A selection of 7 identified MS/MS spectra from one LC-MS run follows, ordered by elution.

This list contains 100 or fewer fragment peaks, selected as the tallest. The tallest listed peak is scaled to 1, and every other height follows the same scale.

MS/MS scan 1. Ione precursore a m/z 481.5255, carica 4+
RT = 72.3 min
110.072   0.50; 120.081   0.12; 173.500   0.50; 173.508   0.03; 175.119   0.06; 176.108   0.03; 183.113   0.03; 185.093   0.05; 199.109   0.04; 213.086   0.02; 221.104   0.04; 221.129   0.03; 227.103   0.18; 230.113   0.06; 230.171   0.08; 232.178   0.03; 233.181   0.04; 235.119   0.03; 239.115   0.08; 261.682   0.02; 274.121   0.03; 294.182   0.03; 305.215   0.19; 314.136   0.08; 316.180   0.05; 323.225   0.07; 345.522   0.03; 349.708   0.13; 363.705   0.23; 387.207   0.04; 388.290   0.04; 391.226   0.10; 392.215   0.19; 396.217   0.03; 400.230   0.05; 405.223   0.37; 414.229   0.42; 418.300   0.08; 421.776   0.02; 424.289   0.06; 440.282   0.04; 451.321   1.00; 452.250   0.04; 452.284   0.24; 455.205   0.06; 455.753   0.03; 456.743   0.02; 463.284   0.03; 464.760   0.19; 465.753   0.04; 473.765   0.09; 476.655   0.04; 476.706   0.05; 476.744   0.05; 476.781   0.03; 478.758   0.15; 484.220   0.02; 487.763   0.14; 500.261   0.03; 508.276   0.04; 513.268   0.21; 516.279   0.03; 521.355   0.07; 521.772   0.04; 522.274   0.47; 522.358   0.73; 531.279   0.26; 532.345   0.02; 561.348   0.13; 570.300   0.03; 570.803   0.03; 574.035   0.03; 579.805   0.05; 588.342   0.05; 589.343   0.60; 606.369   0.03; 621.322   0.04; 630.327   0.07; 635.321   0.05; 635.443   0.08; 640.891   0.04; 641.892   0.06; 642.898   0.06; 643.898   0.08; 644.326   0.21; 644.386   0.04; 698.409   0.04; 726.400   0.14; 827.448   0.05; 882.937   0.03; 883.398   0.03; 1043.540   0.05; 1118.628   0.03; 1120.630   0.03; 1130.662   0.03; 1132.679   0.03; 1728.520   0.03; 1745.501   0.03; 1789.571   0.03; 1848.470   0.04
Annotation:
y1	451.321
y2	522.358
y2++	261.682
y3	635.443
b1	452.284
b2	589.343
b3	726.400
b3++	363.705
b4	827.448
b4++	414.229
b5++	487.763
b6++	531.279
b7++	579.805
b8++	644.326
b4-H2O++	405.223
b5-H2O++	478.758
b6-H2O	1043.540
b6-H2O++	522.274
b7-H2O++	570.803
b8-H2O++	635.321
a1	424.289
a2	561.348
a3	698.409
int. SP	185.093
int. PE-CO	199.109
int. HT-H2O	221.104
int. PE	227.103
int. HT	239.115
int. SPE	314.136
immonium H	110.072
immonium F	120.081
whole tag	305.215
Leading candidate: [TMTpro]-FHHTFSPEIAK[TMTpro] at M+1, near certain
Explained intensity: 64%
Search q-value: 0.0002

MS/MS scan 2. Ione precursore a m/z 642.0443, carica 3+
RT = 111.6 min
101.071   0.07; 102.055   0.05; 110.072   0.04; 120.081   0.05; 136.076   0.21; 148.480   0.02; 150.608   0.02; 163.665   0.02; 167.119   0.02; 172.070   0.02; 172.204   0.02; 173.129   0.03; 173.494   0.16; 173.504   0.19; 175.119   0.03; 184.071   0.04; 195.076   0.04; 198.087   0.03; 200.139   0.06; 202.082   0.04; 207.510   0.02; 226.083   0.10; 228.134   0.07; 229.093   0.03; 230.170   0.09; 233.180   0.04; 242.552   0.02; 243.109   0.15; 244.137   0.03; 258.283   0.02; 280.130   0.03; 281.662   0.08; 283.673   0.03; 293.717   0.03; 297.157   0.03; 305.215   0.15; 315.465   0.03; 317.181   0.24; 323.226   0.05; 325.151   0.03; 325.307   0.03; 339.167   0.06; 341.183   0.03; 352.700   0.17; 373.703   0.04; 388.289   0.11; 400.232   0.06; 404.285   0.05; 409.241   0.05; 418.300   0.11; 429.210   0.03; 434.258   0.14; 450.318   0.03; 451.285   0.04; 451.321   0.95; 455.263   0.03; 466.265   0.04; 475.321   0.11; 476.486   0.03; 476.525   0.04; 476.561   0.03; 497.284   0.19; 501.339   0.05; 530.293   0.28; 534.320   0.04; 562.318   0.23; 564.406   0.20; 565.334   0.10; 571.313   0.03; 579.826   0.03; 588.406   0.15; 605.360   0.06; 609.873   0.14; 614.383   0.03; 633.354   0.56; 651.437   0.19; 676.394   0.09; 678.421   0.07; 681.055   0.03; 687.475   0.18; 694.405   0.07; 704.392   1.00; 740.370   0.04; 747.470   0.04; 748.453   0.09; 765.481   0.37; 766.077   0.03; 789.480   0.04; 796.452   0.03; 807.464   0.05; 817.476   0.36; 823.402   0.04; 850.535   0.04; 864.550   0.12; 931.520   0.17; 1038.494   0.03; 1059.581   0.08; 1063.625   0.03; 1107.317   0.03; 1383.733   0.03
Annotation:
y1	451.321
y2	564.406
y3	651.437
y4	765.481
y5	864.550
b1	434.258
b2	562.318
b3	633.354
b4	704.392
b5	817.476
b6	931.520
b7	1059.581
y4-H2O	747.470
y4-NH3	748.453
a2	534.320
a3	605.360
a4	676.394
a5	789.480
int. NS-H2O	184.071
int. LN-CO	200.139
int. NS	202.082
int. LN	228.134
int. NQ	243.109
int. QVNS	429.210
int. LNQV	455.263
immonium Q	101.071
immonium E	102.055
whole tag	305.215
Leading candidate: [TMTpro]-EQAALNQVNSIK[TMTpro] at M+1, near certain
Explained intensity: 54%
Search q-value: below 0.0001

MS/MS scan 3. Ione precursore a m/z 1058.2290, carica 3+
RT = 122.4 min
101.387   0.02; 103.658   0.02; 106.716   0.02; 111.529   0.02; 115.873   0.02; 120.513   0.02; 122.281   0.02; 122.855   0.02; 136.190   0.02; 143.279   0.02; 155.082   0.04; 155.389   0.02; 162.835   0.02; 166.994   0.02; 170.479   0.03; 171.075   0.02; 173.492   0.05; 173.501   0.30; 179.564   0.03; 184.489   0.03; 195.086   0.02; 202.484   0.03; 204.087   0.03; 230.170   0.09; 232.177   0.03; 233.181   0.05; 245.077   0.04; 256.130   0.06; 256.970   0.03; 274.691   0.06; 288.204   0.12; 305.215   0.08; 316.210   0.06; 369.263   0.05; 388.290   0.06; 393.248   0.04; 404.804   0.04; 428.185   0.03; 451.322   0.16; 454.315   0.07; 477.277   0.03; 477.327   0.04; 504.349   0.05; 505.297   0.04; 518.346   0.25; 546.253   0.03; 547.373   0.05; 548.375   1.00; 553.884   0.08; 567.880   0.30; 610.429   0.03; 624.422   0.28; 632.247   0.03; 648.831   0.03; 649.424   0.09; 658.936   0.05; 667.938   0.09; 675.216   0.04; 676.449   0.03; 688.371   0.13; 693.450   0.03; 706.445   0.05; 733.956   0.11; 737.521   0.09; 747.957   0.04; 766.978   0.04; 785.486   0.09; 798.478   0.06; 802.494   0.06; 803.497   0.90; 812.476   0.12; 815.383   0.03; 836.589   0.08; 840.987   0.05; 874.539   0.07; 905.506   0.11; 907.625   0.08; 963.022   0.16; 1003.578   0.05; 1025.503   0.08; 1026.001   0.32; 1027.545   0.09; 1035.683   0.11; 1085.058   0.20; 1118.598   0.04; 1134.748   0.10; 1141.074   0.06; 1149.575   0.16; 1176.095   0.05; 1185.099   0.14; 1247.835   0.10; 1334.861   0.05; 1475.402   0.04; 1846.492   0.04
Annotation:
y1	451.322
y2	548.375
y2++	274.691
y3	649.424
y4	706.445
y5	803.497
y6	874.539
y7	1003.578
y8	1118.598
b1	737.521
b1++	369.263
b2	836.589
b3	907.625
b3++	454.315
b4	1035.683
b4++	518.346
b5	1134.748
b5++	567.880
b6	1247.835
b6++	624.422
b7	1334.861
b7++	667.938
b8++	747.957
b9++	812.476
b10++	840.987
b11++	905.506
b12++	963.022
b13++	1027.545
b14++	1085.058
b15++	1149.575
b16++	1185.099
y3-H2O++	316.210
y5-H2O	785.486
y5-H2O++	393.248
b7-H2O++	658.936
b15-NH3++	1141.074
b16-H2O++	1176.095
int. PG	155.082
int. ED	245.077
int. PGT	256.130
whole tag	305.215
Leading candidate: [TMTpro]-K[TMTpro]VAQVLSC[Carbamidomethyl]EGEDEDEAPGTPK[TMTpro] at M+1, near certain
Explained intensity: 68%
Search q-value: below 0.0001

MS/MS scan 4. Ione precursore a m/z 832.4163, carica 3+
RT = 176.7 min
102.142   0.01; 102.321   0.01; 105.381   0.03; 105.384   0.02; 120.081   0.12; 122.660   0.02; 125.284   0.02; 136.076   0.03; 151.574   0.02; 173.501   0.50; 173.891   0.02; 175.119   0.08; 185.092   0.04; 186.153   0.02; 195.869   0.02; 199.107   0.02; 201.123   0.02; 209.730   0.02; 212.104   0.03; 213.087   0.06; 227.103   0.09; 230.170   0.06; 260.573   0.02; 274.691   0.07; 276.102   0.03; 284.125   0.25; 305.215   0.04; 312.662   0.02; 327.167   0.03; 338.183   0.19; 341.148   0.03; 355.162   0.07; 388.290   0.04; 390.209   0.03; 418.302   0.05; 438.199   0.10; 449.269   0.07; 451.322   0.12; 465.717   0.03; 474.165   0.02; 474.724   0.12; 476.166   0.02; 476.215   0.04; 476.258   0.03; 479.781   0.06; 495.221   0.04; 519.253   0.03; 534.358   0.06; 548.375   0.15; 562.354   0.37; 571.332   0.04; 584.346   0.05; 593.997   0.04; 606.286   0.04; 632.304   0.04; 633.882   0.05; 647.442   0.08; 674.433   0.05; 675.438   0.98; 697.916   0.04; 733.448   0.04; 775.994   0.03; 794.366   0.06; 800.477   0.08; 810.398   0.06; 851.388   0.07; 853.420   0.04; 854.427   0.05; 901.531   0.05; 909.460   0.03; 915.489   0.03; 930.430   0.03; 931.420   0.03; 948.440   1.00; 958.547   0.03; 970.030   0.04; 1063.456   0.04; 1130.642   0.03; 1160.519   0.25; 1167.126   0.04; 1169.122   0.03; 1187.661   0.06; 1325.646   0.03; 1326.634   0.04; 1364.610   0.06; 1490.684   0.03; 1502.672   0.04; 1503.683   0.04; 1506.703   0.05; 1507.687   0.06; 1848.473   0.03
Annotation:
y1	175.119
y3	390.209
y4	519.253
y5	606.286
y7	794.366
y8	851.388
y9	948.440
y9++	474.724
y11	1160.519
y13	1364.610
b2	449.269
b3	562.354
b4	675.438
b6	901.531
b7	958.547
b9	1130.642
b10	1187.661
y9-H2O	930.430
y9-NH3	931.420
y9-H2O++	465.717
a3	534.358
a4	647.442
int. PD-CO	185.092
int. PE-CO	199.107
int. SL	201.123
int. PD	213.087
int. PE	227.103
int. PEG	284.125
int. PEGA	355.162
immonium F	120.081
whole tag	305.215
Leading candidate: [TMTpro]-GSLIPEGATGFPDPGSTSENTR at M+1, near certain
Explained intensity: 59%
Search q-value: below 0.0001

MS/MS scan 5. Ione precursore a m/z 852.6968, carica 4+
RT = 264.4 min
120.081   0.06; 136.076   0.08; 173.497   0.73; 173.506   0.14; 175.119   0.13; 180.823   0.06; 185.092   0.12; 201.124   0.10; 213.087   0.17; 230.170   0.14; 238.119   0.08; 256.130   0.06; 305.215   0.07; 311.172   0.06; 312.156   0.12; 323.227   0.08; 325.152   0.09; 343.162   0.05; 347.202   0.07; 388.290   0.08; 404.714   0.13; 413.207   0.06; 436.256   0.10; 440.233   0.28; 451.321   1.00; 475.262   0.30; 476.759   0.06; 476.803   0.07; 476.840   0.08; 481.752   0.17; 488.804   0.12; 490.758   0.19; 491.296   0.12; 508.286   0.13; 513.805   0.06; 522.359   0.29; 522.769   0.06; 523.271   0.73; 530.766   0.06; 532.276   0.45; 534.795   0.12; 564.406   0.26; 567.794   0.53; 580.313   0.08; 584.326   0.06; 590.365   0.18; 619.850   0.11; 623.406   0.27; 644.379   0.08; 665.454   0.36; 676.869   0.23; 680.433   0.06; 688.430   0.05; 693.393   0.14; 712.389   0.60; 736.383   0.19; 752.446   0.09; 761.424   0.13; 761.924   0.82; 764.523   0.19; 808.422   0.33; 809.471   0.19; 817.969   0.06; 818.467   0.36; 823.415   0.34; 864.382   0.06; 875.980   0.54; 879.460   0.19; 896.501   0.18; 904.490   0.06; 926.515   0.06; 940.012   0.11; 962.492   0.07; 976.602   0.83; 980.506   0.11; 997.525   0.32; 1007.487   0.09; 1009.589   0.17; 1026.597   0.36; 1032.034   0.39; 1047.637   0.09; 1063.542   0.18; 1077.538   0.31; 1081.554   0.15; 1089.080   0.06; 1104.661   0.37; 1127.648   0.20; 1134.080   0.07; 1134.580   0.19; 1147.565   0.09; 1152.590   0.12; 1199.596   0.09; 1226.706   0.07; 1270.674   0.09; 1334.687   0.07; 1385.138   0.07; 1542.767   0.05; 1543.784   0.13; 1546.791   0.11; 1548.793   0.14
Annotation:
y1	175.119
y5	644.379
y9	1026.597
y9++	513.805
y10	1127.648
y11	1226.706
b5	736.383
b6	823.415
b8	1007.487
y20-NH3++	1063.542
b10-H2O	1147.565
whole tag	305.215
Leading candidate: [TMTpro]-GSASESPSASVAEATTTDVQVTPTALLQLDR at M+1, very likely
Explained intensity: 10%
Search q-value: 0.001

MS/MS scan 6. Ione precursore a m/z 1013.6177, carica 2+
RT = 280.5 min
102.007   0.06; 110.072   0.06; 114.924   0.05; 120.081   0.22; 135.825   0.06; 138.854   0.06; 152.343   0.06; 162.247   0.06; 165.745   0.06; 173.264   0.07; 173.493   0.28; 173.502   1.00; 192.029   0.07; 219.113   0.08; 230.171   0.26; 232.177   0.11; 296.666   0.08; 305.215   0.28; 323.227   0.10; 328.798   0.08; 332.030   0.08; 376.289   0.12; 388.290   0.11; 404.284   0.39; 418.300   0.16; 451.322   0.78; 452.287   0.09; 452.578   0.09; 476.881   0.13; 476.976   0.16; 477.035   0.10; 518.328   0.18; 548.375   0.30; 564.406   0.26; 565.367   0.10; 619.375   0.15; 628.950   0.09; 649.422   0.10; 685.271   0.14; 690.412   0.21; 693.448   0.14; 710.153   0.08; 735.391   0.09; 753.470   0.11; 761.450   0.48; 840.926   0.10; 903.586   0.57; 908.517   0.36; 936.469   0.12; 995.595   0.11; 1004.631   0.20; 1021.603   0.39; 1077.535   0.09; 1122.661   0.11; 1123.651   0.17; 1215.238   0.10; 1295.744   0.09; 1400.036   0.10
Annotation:
y1	451.322
y2	564.406
y3	693.448
y5	903.586
y6	1004.631
b1	404.284
b2	518.328
b3	619.375
b4	690.412
b5	761.450
b6	908.517
b7	1021.603
b8	1122.661
a1	376.289
int. AF	219.113
immonium F	120.081
whole tag	305.215
Leading candidate: [TMTpro]-VNTAAFLTPLELK[TMTpro] at M+1, near certain
Explained intensity: 48%
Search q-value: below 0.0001

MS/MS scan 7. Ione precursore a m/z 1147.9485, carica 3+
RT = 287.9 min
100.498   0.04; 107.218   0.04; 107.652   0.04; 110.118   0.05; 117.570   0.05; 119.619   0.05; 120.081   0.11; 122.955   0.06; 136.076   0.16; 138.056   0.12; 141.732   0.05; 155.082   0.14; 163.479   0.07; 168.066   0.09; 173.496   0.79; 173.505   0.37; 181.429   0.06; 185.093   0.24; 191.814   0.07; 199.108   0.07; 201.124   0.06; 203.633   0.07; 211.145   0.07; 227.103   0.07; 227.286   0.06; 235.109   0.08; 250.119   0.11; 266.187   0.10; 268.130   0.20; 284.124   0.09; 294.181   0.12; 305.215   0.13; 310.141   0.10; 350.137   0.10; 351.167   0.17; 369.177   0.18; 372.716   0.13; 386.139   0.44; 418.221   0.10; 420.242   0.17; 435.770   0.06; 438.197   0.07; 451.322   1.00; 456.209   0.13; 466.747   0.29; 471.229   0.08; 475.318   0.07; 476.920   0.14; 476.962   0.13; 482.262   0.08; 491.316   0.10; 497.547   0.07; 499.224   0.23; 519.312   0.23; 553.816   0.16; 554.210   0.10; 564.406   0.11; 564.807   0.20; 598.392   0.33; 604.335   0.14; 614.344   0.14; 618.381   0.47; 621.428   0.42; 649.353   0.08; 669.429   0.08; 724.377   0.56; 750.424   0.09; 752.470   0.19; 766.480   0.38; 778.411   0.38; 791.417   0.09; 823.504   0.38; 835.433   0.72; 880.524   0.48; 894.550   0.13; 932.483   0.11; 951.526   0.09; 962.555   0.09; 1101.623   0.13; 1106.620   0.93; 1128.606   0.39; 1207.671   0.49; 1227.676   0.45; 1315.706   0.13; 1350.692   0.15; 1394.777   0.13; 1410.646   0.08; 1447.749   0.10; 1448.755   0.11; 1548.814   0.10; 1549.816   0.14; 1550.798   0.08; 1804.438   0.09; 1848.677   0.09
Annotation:
y1	451.322
y2	598.392
y3	669.429
y4	766.480
y5	823.504
y6	880.524
y8	1106.620
y8++	553.816
y9	1207.671
y9++	604.335
b1	420.242
b2	519.312
b3	618.381
b4	778.411
b5	835.433
b6	932.483
b8	1128.606
b9	1227.676
b12	1548.814
a2	491.316
int. GP	155.082
int. SP	185.093
int. TP	199.108
int. IS	201.124
int. PE	227.103
int. SF	235.109
int. PEG	284.124
int. PPV	294.181
int. PEGGP	438.197
immonium F	120.081
whole tag	305.215
b12 iso1	1549.816
Leading candidate: [TMTpro]-DVVC[Carbamidomethyl]GPPVVSFSPSTTISVTPEGGPAFK[TMTpro] at M+1, near certain
Explained intensity: 51%
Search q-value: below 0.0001

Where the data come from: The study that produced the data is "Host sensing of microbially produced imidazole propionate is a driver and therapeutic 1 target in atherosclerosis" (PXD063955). The sample was prepared from Mus musculus. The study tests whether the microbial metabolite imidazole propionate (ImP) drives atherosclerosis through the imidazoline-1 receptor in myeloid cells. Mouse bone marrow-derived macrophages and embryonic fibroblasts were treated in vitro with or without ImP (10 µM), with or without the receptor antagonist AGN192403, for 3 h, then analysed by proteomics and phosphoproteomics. The protease here was trypsin. MS/MS on Orbitrap Fusion, fragmentation by HCD.